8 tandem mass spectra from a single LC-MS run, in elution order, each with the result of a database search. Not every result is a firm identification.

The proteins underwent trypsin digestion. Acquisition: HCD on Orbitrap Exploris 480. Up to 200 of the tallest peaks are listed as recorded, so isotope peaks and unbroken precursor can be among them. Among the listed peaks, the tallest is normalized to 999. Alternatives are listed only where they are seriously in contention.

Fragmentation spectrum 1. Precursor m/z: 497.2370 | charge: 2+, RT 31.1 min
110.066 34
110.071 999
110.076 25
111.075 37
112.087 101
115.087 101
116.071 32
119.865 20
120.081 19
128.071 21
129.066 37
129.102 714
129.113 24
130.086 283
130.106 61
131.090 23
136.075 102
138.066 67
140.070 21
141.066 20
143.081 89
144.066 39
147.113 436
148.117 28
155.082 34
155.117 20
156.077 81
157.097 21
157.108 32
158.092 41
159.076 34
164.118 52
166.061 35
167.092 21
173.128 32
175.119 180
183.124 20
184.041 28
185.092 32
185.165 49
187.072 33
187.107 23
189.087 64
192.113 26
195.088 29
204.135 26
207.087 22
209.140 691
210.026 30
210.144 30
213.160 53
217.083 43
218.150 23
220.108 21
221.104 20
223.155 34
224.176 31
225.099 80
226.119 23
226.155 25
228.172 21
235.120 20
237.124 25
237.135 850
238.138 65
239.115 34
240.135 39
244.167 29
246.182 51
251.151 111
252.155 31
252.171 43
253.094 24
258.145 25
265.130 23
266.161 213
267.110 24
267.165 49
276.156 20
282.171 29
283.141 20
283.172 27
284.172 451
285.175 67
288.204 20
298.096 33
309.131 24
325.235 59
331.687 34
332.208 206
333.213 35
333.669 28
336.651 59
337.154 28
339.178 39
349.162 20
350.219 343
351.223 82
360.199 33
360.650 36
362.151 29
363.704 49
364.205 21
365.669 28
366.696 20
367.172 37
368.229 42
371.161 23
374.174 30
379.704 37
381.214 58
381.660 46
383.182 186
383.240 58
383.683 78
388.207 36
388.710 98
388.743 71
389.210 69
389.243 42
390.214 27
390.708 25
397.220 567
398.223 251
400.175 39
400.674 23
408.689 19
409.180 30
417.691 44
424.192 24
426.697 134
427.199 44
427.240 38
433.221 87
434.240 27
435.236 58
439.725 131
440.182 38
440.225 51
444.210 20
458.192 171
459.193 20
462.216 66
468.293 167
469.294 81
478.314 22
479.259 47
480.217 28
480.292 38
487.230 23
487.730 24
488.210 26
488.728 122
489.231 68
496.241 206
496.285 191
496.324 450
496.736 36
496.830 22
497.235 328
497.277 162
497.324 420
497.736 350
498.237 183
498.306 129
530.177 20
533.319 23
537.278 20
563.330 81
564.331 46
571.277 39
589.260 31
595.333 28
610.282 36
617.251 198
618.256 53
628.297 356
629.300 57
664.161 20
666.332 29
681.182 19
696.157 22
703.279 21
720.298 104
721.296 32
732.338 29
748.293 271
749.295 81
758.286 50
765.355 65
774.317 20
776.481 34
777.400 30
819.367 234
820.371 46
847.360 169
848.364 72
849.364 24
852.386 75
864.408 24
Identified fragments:
- 112.087: immonium R-NH3
- 129.102: y1-H2O+
- 129.113: immonium R
- 130.086: y1-NH3+
- 130.106: y1-H2O+ 13C
- 131.090: y1-NH3+ 13C
- 147.113: y1+
- 148.117: y1+ 13C
- 189.087: a2+
- 217.083: b2+
- 228.172: y2-H2O+
- 246.182: y2+
- 309.131: b5++
- 331.687: y5++
- 360.199: y3-NH3+
- 424.192: b7++
- 439.725: y7++
- 440.225: y7++ 13C
- 488.210: b4+
- 488.728: p-NH3++
- 489.231: p-NH3++ 13C
- 497.235: p++
- 497.736: p++ 13C
- 498.237: p++ 13C2
- 589.260: a5+
- 617.251: b5+
- 618.256: b5+ 13C
- 720.298: a6+
- 721.296: a6+ 13C
- 748.293: b6+
- 749.295: b6+ 13C
- 777.400: y6+
- 819.367: a7+
- 820.371: a7+ 13C
- 847.360: b7+
- 848.364: b7+ 13C
- 849.364: b7+ 13C2
Likeliest peptide: DTDREMVK (high)
Calculated mass: 992.4597 Da
Intensity explained: 26%
Cleavages seen: 7 of 7
Order not shown by the fragments: none

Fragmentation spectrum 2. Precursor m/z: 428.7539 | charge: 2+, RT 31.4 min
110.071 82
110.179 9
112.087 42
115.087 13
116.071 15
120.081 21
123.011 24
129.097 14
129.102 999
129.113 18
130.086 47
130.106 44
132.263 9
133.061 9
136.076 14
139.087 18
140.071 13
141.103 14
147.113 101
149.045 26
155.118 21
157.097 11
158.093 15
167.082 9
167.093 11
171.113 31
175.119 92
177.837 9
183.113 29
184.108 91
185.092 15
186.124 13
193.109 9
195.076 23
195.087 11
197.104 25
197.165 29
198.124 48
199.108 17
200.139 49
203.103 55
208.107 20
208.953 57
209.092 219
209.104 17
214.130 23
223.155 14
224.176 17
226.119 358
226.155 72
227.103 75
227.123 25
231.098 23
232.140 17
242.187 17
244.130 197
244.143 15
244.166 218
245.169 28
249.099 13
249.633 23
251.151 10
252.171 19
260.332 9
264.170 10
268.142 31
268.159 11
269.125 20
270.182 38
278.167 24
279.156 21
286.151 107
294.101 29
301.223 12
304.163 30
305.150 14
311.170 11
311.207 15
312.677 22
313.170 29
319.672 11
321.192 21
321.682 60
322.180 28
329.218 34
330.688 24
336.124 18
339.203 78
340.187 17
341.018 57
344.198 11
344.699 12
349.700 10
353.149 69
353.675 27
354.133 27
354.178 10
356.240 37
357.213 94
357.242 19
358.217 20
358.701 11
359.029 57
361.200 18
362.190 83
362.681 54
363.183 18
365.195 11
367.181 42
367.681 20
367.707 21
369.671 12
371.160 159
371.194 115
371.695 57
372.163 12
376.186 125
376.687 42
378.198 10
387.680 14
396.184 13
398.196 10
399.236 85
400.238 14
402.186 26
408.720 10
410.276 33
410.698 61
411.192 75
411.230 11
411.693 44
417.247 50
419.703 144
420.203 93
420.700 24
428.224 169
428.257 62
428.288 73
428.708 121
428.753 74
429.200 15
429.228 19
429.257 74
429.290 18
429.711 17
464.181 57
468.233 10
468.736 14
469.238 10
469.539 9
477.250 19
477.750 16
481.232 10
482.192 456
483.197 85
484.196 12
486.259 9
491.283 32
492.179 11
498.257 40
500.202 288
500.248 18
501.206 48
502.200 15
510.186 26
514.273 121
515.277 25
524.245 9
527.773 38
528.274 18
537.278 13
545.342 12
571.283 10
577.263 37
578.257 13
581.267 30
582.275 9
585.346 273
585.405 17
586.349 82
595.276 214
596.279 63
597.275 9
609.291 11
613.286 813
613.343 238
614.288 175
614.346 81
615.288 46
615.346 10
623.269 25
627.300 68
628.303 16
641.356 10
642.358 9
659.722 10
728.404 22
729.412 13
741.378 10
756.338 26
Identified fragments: -
Likeliest peptide: none found

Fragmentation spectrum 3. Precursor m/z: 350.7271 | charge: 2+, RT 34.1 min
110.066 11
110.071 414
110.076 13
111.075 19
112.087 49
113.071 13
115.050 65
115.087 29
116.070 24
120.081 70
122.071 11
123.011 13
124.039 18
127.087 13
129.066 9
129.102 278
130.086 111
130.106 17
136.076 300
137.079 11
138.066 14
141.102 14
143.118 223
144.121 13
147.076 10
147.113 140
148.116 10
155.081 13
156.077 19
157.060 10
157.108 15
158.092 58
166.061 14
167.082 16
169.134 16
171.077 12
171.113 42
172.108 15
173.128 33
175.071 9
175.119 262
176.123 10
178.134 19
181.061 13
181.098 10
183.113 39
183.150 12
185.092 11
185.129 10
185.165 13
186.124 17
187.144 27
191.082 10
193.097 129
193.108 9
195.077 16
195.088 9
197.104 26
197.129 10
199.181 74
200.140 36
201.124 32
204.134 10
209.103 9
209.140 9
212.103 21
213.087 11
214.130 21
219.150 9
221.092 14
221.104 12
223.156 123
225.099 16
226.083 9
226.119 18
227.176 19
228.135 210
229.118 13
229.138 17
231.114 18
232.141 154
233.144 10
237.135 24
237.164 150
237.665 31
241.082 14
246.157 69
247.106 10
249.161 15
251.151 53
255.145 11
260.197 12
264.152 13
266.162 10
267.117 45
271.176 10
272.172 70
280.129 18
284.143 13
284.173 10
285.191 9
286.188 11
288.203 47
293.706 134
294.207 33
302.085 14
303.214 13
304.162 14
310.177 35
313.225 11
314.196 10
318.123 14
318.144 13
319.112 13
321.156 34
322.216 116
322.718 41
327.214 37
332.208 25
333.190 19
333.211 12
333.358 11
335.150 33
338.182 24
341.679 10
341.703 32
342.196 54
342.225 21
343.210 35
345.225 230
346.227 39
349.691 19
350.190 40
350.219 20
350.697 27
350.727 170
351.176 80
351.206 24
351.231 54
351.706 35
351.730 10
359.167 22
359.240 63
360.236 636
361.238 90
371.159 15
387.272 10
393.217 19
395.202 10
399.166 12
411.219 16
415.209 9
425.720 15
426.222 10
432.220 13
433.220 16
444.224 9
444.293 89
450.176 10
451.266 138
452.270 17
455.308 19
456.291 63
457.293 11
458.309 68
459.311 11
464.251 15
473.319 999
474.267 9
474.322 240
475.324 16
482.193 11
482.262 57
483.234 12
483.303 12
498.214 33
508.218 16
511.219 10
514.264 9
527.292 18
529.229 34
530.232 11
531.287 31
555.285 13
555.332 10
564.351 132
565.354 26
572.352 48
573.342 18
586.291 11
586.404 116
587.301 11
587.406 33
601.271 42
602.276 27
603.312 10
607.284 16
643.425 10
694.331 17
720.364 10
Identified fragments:
- 112.087: immonium R-NH3
- 115.050: b2+
- 129.102: y1-H2O+
- 130.086: y1-NH3+
- 130.106: y1-H2O+ 13C
- 147.113: y1+
- 148.116: y1+ 13C
- 200.140: a3+
- 228.135: b3+
- 229.138: b3+ 13C
- 237.164: y4++
- 237.665: y4++ 13C
- 285.191: y5-NH3++
- 286.188: y2-NH3+
- 293.706: y5++
- 294.207: y5++ 13C
- 303.214: y2+
- 322.216: y6++
- 322.718: y6++ 13C
- 327.214: internal-LGR
- 342.225: y3-H2O+
- 343.210: y3-NH3+
- 350.727: p++
- 351.231: p++ 13C
- 351.730: p++ 13C2
- 360.236: y3+
- 361.238: y3+ 13C
- 455.308: y4-H2O+
- 456.291: y4-NH3+
- 457.293: y4-NH3+ 13C
- 473.319: y4+
- 474.322: y4+ 13C
- 475.324: y4+ 13C2
- 586.404: y5+
- 587.406: y5+ 13C
- 643.425: y6+
Likeliest peptide: GGLLGRK (moderate)

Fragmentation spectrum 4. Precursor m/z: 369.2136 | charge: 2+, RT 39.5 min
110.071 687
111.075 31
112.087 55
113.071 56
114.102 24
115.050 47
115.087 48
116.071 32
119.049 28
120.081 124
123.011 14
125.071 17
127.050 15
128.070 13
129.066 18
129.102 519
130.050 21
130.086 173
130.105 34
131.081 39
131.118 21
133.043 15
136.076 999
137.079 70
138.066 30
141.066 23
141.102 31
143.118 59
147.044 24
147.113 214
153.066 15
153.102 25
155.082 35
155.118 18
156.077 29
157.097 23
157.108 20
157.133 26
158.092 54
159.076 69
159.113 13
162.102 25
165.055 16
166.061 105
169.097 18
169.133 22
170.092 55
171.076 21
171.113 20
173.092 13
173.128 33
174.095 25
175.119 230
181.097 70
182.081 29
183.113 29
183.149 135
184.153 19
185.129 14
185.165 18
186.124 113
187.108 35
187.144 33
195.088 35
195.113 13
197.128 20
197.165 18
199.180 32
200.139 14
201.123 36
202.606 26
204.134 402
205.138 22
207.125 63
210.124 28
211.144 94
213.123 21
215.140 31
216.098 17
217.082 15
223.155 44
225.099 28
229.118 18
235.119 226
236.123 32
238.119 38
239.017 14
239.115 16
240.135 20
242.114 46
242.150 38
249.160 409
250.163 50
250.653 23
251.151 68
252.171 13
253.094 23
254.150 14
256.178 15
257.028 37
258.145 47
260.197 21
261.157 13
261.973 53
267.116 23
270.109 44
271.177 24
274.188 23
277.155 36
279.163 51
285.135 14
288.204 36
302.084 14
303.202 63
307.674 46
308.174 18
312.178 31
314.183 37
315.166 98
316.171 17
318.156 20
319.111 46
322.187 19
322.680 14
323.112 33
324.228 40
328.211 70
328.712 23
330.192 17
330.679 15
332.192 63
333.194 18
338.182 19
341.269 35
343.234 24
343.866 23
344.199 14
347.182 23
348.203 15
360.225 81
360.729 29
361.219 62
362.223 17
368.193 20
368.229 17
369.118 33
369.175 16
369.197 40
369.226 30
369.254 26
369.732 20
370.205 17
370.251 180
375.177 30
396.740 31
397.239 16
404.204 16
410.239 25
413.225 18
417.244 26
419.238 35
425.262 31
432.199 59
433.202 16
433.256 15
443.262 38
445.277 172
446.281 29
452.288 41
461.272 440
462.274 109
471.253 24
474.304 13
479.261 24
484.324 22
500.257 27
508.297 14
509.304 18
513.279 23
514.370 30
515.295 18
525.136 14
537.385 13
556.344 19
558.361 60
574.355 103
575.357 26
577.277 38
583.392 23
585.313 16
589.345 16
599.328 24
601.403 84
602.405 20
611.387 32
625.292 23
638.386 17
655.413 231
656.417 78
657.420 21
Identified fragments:
- 129.102: y1-H2O+
- 130.086: y1-NH3+
- 130.105: y1-H2O+ 13C
- 136.076: immonium Y
- 137.079: immonium Y 13C
- 147.113: y1+
- 186.124: y2-H2O+
- 187.108: y2-NH3+
- 204.134: y2+
- 205.138: y2+ 13C
- 240.135: internal-TGV-H2O
- 249.160: a2+
- 250.163: a2+ 13C
- 258.145: internal-TGV
- 277.155: b2+
- 303.202: y3+
- 315.166: internal-TGVG
- 316.171: internal-TGVG 13C
- 360.225: y4+
- 443.262: y5-H2O+
- 461.272: y5+
- 462.274: y5+ 13C
- 556.344: y6-H2O+
- 574.355: y6+
- 575.357: y6+ 13C
Likeliest peptide: YITGVGK (high)
Calculated mass: 736.4119 Da
Intensity explained: 38%
Cleavages seen: 6 of 6
Order not shown by the fragments: none

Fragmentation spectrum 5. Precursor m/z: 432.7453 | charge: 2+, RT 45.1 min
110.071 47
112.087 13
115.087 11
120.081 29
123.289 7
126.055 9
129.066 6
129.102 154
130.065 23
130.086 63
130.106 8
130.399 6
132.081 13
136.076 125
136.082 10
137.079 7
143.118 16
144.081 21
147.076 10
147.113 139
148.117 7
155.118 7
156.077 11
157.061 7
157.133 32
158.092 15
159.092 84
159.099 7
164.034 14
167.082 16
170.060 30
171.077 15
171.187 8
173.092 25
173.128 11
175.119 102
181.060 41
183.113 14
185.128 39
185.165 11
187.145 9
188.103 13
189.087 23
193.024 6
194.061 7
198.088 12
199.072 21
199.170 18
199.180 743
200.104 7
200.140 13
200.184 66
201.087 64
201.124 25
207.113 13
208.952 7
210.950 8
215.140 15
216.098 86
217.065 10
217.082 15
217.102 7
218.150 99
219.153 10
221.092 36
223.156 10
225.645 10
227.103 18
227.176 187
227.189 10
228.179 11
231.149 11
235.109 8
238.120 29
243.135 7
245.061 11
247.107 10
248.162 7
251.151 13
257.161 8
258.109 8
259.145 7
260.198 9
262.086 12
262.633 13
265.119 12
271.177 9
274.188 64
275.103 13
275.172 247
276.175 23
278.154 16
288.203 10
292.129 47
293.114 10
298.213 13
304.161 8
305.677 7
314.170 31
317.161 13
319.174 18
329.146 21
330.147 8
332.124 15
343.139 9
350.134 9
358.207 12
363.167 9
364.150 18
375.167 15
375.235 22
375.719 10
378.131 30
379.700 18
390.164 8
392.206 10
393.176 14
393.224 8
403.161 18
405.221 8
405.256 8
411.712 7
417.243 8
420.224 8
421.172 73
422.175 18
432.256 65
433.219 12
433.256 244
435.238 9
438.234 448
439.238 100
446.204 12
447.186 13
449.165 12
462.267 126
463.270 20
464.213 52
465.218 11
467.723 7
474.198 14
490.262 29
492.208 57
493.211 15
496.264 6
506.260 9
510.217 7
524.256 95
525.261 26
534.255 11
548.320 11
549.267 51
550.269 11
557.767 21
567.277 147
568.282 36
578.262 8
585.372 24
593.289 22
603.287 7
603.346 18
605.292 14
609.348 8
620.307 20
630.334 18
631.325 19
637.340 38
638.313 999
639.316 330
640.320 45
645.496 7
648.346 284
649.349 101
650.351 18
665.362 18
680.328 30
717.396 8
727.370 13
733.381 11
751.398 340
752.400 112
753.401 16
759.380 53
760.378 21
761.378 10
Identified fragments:
- 129.066: internal-GA
- 129.102: y1-H2O+
- 130.086: y1-NH3+
- 130.106: y1-H2O+ 13C
- 136.076: immonium Y
- 137.079: immonium Y 13C
- 147.113: y1+
- 148.117: y1+ 13C
- 157.133: internal-LA-CO
- 173.092: internal-AE-CO
- 185.128: internal-LA
- 199.180: a2+
- 200.140: y2-H2O+
- 200.184: a2+ 13C
- 201.087: internal-AE
- 201.124: y2-NH3+
- 218.150: y2+
- 219.153: y2+ 13C
- 221.092: internal-YG
- 227.176: b2+
- 228.179: b2+ 13C
- 257.161: y3-H2O+
- 265.119: internal-EY-CO
- 275.103: internal-EY-H2O
- 275.172: y3+
- 276.175: y3+ 13C
- 292.129: internal-YGA
- 293.114: internal-EY
- 298.213: b3+
- 314.170: internal-LAE
- 332.124: internal-EYG-H2O
- 350.134: internal-EYG
- 364.150: internal-AEY
- 420.224: y4-H2O+
- 421.172: internal-AEYG
- 422.175: internal-AEYG 13C
- 438.234: y4+
- 439.238: y4+ 13C
- 549.267: y5-H2O+
- 550.269: y5-H2O+ 13C
- 567.277: y5+
- 568.282: y5+ 13C
- 620.307: y6-H2O+
- 638.313: y6+
- 639.316: y6+ 13C
- 640.320: y6+ 13C2
- 733.381: y7-H2O+
- 751.398: y7+
- 752.400: y7+ 13C
- 753.401: y7+ 13C2
Likeliest peptide: LLAEYGAK (very high)
Calculated mass: 863.4753 Da
Intensity explained: 62%
Cleavages seen: 7 of 7
Order not shown by the fragments: none

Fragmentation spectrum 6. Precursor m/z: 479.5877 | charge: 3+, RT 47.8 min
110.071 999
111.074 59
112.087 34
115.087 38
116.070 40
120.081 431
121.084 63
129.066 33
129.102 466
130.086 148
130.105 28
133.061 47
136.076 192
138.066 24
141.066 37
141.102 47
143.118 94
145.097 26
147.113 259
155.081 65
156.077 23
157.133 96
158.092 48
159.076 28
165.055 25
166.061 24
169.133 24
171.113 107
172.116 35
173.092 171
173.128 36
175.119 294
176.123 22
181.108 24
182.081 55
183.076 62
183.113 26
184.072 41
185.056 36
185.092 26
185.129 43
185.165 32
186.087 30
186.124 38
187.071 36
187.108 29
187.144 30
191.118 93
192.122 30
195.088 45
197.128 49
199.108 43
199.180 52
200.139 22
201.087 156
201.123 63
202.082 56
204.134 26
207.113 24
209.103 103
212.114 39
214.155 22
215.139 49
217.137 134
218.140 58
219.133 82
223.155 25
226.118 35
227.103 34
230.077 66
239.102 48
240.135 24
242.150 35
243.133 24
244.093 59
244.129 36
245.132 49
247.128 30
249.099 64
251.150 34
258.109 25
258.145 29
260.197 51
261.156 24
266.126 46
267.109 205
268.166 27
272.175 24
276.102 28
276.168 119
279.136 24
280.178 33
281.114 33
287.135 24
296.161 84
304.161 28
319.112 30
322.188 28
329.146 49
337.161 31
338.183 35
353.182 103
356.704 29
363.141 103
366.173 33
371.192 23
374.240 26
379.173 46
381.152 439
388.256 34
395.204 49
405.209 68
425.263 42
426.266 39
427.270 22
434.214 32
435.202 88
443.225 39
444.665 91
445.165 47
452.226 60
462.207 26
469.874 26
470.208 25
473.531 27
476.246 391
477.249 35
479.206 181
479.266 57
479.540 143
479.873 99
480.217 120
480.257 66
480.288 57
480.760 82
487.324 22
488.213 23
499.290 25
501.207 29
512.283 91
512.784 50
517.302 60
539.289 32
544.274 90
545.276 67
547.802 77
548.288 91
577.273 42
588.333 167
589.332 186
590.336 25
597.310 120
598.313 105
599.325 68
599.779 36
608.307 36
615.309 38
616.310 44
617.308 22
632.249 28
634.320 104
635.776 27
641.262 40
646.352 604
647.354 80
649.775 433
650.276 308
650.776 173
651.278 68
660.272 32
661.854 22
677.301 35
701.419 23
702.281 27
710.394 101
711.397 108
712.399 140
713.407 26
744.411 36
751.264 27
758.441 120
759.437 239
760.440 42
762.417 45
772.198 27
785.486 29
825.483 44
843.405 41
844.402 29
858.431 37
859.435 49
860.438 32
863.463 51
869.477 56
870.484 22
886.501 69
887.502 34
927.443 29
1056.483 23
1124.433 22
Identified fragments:
- 110.071: immonium H
- 111.074: immonium H 13C
- 129.102: y1-H2O+
- 130.086: y1-NH3+
- 130.105: y1-H2O+ 13C
- 147.113: y1+
- 202.082: a2+
- 230.077: b2+
- 242.150: internal-GLA
- 260.197: y2+
- 322.188: internal-LAH
- 329.146: internal-AEQ
- 337.161: internal-AHQ
- 353.182: internal-EQI-H2O
- 371.192: internal-EQI
- 388.256: y3+
- 499.290: y4-H2O+
- 512.283: y9++
- 512.784: y9++ 13C
- 517.302: y4+
- 539.289: y10-NH3++
- 547.802: y10++
- 588.333: y5+
- 661.854: y12++
- 701.419: y6+
- 758.441: y7+
- 869.477: y8-NH3+
- 870.484: y8-NH3+ 13C
- 886.501: y8+
- 887.502: y8+ 13C
Likeliest peptide: NDLAHQGLAEQIK (very high)
Calculated mass: 1435.7419 Da
Intensity explained: 22%
Cleavages seen: 12 of 12
Order not shown by the fragments: none

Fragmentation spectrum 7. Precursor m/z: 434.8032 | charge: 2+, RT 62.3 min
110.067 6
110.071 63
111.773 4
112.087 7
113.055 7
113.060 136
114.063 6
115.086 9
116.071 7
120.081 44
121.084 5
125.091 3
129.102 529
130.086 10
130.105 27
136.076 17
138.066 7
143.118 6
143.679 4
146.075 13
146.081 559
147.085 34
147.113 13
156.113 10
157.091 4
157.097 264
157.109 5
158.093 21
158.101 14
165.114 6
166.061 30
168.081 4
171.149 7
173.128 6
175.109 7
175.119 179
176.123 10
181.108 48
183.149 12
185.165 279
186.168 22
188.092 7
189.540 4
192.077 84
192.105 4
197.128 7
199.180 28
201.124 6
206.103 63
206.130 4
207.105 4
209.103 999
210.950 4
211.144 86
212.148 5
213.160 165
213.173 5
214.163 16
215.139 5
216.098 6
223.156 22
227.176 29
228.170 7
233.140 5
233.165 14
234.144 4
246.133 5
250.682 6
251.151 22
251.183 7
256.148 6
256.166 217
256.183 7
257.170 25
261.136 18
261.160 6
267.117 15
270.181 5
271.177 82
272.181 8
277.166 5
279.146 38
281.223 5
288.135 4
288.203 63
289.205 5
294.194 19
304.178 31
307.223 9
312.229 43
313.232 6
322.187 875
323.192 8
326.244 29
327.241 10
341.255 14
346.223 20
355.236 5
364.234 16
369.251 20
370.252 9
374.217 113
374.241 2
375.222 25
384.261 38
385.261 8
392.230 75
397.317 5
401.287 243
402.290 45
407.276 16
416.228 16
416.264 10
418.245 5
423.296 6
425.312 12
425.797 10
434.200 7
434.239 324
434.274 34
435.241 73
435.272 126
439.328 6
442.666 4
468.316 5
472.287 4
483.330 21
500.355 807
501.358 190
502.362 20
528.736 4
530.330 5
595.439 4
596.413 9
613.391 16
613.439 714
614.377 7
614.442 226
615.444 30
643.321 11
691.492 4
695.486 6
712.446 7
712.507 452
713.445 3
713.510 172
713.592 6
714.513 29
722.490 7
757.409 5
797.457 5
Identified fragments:
- 112.087: immonium R-NH3
- 129.102: a2+
- 130.105: a2+ 13C
- 157.097: b2+
- 157.109: y1-H2O+
- 158.093: y1-NH3+
- 158.101: b2+ 13C
- 175.119: y1+
- 176.123: y1+ 13C
- 228.170: a3+
- 256.166: b3+
- 257.170: b3+ 13C
- 271.177: y2-NH3+
- 272.181: y2-NH3+ 13C
- 288.203: y2+
- 289.205: y2+ 13C
- 307.223: y5++
- 312.229: internal-VVI
- 313.232: internal-VVI 13C
- 326.244: internal-VIL
- 327.241: a4+
- 355.236: b4+
- 369.251: internal-GVVI
- 370.252: internal-GVVI 13C
- 384.261: y3-NH3+
- 385.261: y3-NH3+ 13C
- 401.287: y3+
- 402.290: y3+ 13C
- 425.312: internal-VVIL
- 425.797: p-H2O++
- 439.328: internal-VILI
- 468.316: b5+
- 596.413: y5-NH3+
- 613.439: y5+
- 614.442: y5+ 13C
- 615.444: y5+ 13C2
- 695.486: y6-NH3+
- 712.507: y6+
- 713.510: y6+ 13C
- 714.513: y6+ 13C2
Likeliest peptide: VGVVILIR (very low) or VVGIVLIR (very low)

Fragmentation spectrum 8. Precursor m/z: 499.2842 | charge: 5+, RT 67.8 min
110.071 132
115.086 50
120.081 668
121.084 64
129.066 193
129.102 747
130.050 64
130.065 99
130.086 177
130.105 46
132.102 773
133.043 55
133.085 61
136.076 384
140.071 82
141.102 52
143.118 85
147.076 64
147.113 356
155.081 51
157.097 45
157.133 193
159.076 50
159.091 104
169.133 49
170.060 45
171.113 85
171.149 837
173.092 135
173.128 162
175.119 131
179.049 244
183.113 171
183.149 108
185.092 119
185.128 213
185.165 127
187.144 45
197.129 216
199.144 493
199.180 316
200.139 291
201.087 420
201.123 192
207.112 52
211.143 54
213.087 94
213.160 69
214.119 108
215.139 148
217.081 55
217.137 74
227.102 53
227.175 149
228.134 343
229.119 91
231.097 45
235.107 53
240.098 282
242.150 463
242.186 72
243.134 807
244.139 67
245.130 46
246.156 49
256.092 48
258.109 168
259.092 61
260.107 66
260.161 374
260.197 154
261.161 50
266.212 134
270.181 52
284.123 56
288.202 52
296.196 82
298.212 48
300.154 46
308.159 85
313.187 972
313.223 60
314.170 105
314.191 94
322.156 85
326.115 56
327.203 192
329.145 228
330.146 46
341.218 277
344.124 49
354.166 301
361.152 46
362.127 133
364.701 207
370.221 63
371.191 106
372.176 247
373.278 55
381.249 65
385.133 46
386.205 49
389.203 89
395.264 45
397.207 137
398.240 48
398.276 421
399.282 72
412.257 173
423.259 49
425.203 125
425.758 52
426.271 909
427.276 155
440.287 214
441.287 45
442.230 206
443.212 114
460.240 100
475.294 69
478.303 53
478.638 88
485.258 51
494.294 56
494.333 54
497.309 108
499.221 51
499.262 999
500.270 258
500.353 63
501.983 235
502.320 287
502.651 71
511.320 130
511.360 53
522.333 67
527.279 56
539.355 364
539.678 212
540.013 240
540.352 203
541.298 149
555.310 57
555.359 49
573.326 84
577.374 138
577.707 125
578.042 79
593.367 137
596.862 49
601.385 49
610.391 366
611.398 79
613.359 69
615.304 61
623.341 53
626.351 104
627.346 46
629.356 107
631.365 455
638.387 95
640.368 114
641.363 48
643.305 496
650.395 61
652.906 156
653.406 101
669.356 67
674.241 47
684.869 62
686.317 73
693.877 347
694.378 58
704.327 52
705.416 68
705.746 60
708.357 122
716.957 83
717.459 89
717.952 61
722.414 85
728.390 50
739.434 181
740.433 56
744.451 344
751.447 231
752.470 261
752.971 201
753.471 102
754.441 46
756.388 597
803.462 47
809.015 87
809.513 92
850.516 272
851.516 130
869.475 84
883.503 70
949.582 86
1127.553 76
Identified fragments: -
Likeliest peptide: no peptide assigned